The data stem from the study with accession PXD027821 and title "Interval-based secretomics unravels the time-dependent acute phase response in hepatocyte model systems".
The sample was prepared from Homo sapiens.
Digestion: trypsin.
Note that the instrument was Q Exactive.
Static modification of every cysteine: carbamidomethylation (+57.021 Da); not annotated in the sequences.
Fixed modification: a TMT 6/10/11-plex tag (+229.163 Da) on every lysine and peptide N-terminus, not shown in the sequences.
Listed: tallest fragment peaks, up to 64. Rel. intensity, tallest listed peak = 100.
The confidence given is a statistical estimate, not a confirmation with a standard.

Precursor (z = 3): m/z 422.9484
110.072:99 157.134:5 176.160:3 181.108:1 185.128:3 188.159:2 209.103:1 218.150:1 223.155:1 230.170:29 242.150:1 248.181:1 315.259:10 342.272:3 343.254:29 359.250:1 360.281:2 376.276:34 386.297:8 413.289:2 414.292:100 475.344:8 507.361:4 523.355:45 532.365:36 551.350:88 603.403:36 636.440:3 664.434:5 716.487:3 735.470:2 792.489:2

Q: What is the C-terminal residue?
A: Lysine (K).

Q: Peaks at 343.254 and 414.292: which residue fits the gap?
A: Here the gap is 71.038, a match for alanine (A) with its residue mass of 71.037.

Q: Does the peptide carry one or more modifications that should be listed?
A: No modification to report.

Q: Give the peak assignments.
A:
| m/z | ion |
|---|---|
| 376.276 | y1 +K |
| 475.344 | y2 +V |
| 532.365 | y3 +G |
| 603.403 | y4 +A |
| 716.487 | y5 +L |
| 343.254 | b1 +I |
| 414.292 | b2 +A |
| 551.350 | b3 +H |
| 664.434 | b4 +L |
| 735.470 | b5 +A |
| 792.489 | b6 +G |
| 359.250 | y1-NH3 |
| 315.259 | a1 |
| 386.297 | a2 |
| 523.355 | a3 |
| 636.440 | a4 |
| 157.134 | internal LA-CO |
| 181.108 | internal AH-CO |
| 185.128 | internal LA |
| 209.103 | internal AH |
| 242.150 | internal LAG |
| 110.072 | immonium H |
| 230.170 | tag ion |

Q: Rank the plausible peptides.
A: IAHLAGVK (confidence 99%)

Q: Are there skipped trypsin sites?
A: Missed sites: 0.

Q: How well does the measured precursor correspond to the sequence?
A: +0.7 ppm, based on a calculated m/z of 422.9481.